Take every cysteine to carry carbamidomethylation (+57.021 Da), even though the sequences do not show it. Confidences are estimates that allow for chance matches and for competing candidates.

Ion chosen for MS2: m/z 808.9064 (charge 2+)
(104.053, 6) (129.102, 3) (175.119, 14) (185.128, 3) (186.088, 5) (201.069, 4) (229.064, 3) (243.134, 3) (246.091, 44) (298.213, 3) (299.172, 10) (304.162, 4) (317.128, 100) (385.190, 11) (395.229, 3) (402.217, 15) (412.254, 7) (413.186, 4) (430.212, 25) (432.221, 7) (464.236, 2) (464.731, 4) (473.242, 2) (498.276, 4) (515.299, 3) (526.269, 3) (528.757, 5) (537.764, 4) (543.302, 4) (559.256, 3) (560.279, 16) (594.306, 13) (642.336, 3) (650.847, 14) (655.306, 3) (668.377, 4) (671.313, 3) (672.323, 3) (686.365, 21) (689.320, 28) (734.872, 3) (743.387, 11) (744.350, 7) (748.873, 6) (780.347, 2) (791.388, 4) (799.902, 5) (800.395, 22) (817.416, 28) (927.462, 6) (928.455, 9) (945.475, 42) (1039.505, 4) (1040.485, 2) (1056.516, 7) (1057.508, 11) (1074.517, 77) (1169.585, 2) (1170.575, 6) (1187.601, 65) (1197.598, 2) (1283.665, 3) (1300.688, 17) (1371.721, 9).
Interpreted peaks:
b3	317.128
y8	1074.517
y9	1187.601
b2	246.091
y7	945.475
y6	817.416
y5	689.320
b4	430.212
b7	800.395
y11^2+	686.365
y10	1300.688
y4	560.279
a4	402.217
y1	175.119
y10^2+	650.847
y9^2+	594.306
y12^2+	743.387
internal NAL	299.172
y7-17	928.455
y11	1371.721
y3	432.221
y8-18	1056.516
internal NALL	412.254
y9-17	1170.575
imm M	104.053
y7-18	927.462
internal NA	186.088
p-18^2+	799.902
y8-18^2+	528.757
y2	304.162
b5	543.302
y8^2+	537.764
b4-17	413.186
y7-17^2+	464.731
y12-17^2+	734.872
a5	515.299
internal ALL	298.213
internal AL	185.128
y10-17	1283.665
b6-17	655.306
internal LE	243.134
y5-18	671.313
b5-17	526.269
b2-17	229.064
y10-17^2+	642.336
y9-18	1169.585
y7^2+	473.242
y7-18^2+	464.236
Top candidate: MNALLEQKEQQER
Confidence: firm, 99%
PTMs: none
Theoretical neutral mass: 1615.7988 Da
Mass error: -0.3 ppm
Matched intensity: 91%
Precursor neutral mass: 1615.798 Da

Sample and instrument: Recorded for this sample: run type: standard. Ions fragmented via HCD. These are synthetic peptides, not a digest.